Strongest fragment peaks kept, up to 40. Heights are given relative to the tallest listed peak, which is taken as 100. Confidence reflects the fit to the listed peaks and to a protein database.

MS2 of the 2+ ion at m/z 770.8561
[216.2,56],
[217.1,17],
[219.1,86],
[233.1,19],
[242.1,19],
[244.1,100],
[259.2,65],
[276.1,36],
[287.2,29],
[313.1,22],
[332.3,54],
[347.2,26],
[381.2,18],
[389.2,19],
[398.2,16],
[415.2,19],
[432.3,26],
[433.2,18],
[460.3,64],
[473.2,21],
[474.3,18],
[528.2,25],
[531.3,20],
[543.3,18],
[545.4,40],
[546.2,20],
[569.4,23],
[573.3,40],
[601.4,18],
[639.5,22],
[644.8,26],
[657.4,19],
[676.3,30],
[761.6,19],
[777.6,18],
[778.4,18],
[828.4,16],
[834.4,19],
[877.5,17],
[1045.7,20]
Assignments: 276.1 y2 +WA, 219.1 b2 +AF, 332.3 b3 +I, 460.3 b5 +AG, 573.3 b6 +I, 1045.7 b11, 259.2 y2-NH3, 432.3 a5, 545.4 a6
Best match: AFIAGIADDNGYGWA (confidence 95%)
PTMs: none
Calculated mass: 1539.6994 Da
Observed mass: 1539.698 Da
Cleavage: one end was not made by the enzyme

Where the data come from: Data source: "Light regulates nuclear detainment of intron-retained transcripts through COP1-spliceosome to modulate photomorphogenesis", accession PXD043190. Source organism: Arabidopsis thaliana. The sample: genotype: DCS4 overexpression (Flag tag); treatment: immunoprecipitation bait DCS4 (Flag tag). Protein digestion was performed with trypsin. MS/MS on Orbitrap Fusion, fragmentation by HCD. Fragment tolerance: 0.5 m/z.